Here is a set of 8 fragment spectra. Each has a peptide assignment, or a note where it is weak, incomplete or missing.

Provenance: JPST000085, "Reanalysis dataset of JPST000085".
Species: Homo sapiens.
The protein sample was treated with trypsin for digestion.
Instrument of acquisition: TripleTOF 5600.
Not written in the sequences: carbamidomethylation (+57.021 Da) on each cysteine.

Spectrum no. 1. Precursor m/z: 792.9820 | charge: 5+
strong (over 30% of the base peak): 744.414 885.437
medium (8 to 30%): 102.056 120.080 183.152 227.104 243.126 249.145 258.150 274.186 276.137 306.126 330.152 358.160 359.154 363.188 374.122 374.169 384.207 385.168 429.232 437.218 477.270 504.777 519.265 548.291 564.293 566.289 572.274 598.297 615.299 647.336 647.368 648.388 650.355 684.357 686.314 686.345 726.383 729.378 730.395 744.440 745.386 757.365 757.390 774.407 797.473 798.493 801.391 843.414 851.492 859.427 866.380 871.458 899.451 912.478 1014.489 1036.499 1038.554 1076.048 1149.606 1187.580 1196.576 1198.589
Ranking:
* KEIEDAAQFATADPEPPLEELGYHIYSSDPPFEVR (weak)
Marked peaks: 102.056: imm E | 120.080: imm F | 274.186: y2 | 358.160: internal IED | 566.289: internal PPLEE | 615.299: b5 | 686.345: b6 | 726.383: y6-H2O | 729.378: a7 | 744.414: y6 | 757.365: b7 | 859.427: y7 | 885.437: b8 | 1014.489: b9-H2O | 1187.580: b11-NH3 | 1196.576: y10

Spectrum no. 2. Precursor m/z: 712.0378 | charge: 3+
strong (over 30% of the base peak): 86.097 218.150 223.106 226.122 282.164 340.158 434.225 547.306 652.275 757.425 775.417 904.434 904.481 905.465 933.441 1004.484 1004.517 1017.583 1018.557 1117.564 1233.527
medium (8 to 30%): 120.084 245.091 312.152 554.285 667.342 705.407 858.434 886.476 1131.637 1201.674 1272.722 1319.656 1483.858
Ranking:
* SYGSQEPLAALLEEVITDAK (strong)
Error: +3.5 ppm; Matched intensity: 51%
Marked peaks: 86.097: imm L/I | 218.150: y2 | 223.106: a2 | 434.225: y4 | 547.306: y5 | 757.425: y7-H2O | 775.417: y7 | 904.481: y8 | 905.465: y17-NH3^2 | 933.441: b9 | 1004.484: b10 | 1117.564: b11 | 1201.674: y11 | 1272.722: y12

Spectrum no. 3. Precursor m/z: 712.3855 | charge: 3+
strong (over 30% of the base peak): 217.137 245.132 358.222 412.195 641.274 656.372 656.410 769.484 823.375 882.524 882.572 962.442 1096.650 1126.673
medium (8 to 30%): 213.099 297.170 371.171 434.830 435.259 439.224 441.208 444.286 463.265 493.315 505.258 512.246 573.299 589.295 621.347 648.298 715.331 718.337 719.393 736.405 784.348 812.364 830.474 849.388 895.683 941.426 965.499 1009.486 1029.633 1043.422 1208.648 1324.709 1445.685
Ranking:
* QYIWYSPAPFLLPDGLVR (weak)
Marked peaks: 444.286: y4 | 656.372: y6 | 823.375: b6-H2O | 882.524: y8 | 1009.486: b8 | 1126.673: y10

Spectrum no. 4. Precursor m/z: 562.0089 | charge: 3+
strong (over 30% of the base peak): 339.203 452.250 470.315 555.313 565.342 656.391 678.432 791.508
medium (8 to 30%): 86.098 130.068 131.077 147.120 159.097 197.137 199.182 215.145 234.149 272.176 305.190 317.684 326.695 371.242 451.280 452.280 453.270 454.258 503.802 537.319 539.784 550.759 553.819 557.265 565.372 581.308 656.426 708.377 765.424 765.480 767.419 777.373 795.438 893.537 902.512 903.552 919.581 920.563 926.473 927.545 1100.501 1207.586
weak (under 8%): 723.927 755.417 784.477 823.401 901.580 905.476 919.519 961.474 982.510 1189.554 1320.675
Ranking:
* DIKVVIPVVSVQM[Oxidation]IK (weak)
Marked peaks: 86.098: imm L/I | 317.684: y5^2 | 339.203: b3-H2O | 565.342: y10^2 | 765.480: b7 | 902.512: y8-NH3 | 919.519: y8

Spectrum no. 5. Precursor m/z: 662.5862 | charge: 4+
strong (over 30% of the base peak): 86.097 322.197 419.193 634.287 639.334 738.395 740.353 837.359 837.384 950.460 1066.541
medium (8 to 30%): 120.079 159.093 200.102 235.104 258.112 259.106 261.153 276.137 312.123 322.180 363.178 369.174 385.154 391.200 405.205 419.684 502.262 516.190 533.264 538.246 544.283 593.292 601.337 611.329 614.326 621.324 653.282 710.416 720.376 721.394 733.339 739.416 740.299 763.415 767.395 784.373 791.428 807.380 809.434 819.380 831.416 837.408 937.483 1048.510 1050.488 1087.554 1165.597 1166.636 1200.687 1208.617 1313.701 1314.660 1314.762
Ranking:
* HPFASVVAQEVFQSGIIPSDTDFR (strong)
Error: +3.0 ppm; Matched intensity: 41%
Marked peaks: 86.097: imm L/I | 120.079: imm F | 419.193: y7^2 | 601.337: internal PFASVV | 611.329: a6 | 621.324: b6-H2O | 639.334: b6 | 653.282: y5 | 720.376: b7-H2O | 733.339: y13-NH3^2 | 738.395: b7 | 784.373: b15-NH3^2 | 791.428: b8-H2O | 809.434: b8 | 819.380: y7-H2O | 837.384: y7 | 937.483: b9 | 950.460: y8 | 1048.510: b10-H2O | 1066.541: b10 | 1165.597: b11

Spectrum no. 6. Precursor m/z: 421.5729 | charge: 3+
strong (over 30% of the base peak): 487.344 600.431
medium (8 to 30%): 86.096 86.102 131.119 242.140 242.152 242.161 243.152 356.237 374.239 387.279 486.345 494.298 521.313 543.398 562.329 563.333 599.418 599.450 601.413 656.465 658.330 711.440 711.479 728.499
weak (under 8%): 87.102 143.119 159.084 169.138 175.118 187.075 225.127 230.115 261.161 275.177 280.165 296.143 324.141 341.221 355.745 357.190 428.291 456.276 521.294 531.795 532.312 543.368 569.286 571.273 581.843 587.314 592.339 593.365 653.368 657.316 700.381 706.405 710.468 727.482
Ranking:
* QTLLTNAFVQK (strong)
Error: -4.9 ppm; Matched intensity: 15%
Marked peaks: 86.096: imm L/I | 230.115: b2 | 261.161: y4^2 | 275.177: y2 | 374.239: y3 | 428.291: a4 | 456.276: b4 | 521.313: y4 | 592.339: y5 | 653.368: b6-H2O | 706.405: y6

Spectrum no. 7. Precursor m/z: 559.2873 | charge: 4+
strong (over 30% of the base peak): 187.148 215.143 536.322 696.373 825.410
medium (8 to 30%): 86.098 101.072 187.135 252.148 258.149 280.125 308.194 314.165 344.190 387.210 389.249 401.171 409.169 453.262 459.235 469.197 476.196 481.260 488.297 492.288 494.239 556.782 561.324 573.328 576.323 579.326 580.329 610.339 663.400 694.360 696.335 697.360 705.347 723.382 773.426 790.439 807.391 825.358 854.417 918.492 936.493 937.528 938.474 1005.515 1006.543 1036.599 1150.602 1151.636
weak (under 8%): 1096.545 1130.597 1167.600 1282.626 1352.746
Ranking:
* TLELPHVFVNCVECFTLR (strong)
Error: +7.9 ppm; Matched intensity: 44%
Marked peaks: 86.098: imm L/I | 187.148: a2 | 215.143: b2 | 344.190: b3 | 389.249: y3 | 481.260: internal PHVF | 536.322: y4 | 580.329: internal PHVFV | 696.373: b12-H2O^2 | 790.439: b7 | 807.391: y6-H2O | 825.410: y6 | 937.528: b8 | 1036.599: b9

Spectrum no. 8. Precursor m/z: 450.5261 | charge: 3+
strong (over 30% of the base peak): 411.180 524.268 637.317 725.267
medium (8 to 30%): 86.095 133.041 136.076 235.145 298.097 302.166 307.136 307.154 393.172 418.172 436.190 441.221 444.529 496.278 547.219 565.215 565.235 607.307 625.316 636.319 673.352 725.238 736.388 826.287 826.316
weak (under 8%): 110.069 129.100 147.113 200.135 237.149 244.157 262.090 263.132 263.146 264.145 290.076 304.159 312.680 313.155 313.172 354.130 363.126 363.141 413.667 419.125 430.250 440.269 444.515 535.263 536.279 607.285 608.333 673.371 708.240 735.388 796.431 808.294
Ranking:
* HCLLTCEECK (very strong)
Error: -0.7 ppm; Matched intensity: 47%
Marked peaks: 86.095: imm L/I | 110.069: imm H | 147.113: y1 | 298.097: b2 | 304.159: b5-H2O^2 | 313.155: b5^2 | 354.130: y5-H2O^2 | 393.172: b6^2 | 411.180: b3 | 418.172: y3-H2O | 419.125: internal CEE | 436.190: y3 | 444.529: precursor-H2O^3 | 524.268: b4 | 547.219: y4-H2O | 565.235: y4 | 607.307: b5-H2O | 625.316: b5 | 708.240: y5-NH3 | 725.267: y5 | 808.294: y6-H2O | 826.316: y6